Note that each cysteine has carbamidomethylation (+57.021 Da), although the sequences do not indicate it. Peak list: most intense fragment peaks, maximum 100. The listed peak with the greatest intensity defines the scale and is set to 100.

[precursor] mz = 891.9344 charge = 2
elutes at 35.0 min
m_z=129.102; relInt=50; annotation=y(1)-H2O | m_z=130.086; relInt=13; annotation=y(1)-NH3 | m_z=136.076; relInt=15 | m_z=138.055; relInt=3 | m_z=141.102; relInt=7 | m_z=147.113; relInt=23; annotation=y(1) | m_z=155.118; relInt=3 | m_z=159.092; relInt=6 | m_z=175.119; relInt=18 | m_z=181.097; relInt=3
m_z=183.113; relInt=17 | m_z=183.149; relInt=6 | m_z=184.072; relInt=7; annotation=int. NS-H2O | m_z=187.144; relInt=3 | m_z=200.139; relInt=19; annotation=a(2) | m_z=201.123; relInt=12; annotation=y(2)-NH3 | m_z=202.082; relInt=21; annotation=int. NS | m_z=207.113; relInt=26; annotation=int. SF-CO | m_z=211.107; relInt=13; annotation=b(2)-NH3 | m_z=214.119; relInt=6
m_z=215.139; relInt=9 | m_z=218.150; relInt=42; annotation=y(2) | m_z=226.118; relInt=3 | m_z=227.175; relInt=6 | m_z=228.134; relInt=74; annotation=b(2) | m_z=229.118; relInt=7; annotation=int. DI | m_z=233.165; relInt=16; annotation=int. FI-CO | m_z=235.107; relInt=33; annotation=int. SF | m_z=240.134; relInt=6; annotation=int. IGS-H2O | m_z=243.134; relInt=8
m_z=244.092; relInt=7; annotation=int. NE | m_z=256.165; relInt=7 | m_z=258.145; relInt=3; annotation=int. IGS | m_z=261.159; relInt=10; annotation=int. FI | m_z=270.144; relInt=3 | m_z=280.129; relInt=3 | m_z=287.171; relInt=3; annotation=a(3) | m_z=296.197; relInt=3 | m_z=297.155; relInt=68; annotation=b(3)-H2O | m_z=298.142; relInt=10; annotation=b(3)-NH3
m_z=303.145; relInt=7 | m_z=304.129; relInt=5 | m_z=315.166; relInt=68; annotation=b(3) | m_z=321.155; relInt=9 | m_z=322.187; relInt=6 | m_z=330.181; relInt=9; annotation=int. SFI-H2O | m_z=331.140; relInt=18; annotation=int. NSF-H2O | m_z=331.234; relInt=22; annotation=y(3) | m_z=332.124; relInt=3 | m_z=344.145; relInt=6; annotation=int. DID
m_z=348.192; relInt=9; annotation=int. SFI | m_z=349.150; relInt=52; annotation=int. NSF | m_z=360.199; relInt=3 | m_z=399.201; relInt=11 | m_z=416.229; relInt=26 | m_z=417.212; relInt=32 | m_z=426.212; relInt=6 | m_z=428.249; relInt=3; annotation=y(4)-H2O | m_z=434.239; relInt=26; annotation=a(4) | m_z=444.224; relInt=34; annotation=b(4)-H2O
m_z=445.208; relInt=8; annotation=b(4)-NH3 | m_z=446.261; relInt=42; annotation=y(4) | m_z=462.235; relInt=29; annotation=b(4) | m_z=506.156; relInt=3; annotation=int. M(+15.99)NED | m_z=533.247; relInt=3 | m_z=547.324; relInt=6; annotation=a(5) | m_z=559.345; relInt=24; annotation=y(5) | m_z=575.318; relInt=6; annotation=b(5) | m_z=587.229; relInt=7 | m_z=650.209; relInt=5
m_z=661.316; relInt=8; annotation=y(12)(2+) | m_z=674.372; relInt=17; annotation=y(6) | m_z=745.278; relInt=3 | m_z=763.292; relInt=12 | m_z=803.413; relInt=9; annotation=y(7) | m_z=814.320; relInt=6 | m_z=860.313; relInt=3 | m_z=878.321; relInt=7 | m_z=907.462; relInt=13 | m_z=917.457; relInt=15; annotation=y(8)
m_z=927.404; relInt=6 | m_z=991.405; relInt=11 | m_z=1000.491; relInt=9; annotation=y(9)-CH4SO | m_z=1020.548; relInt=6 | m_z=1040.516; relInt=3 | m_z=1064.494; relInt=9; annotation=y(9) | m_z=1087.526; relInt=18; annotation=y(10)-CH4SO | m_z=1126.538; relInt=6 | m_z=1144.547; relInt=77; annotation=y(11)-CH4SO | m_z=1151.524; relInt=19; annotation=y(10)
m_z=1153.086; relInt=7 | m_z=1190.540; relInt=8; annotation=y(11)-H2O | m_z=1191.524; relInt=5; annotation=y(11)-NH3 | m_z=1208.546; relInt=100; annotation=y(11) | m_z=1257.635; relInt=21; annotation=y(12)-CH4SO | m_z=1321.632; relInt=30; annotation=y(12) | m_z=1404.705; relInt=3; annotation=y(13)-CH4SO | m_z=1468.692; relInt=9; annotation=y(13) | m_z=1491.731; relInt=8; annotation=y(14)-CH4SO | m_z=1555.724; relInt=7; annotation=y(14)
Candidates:
1. INSFIGSM(+15.99)NEDIDIAK [99%]
Calculated monoisotopic mass: 1781.8506 Da | Precursor error: +2.1 ppm | Explained intensity: 78% | Cleavages seen: 14 of 15 | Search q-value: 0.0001 | Protein: Beta sliding clamp (dnaN, C7GCK5) | Taxon: Roseburia intestinalis

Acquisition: The sample analysed here came from Roseburia intestinalis L1-82. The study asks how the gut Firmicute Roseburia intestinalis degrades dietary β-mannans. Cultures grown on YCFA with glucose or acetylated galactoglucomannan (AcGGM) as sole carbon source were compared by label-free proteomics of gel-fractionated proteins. Conditions of this sample: strain: L1-82; genome: PRJNA30005; medium: YCFA with 0.5% glucose; time: mid-exponential phase. Peptides were generated by digestion with trypsin. These are HCD spectra acquired on Q Exactive.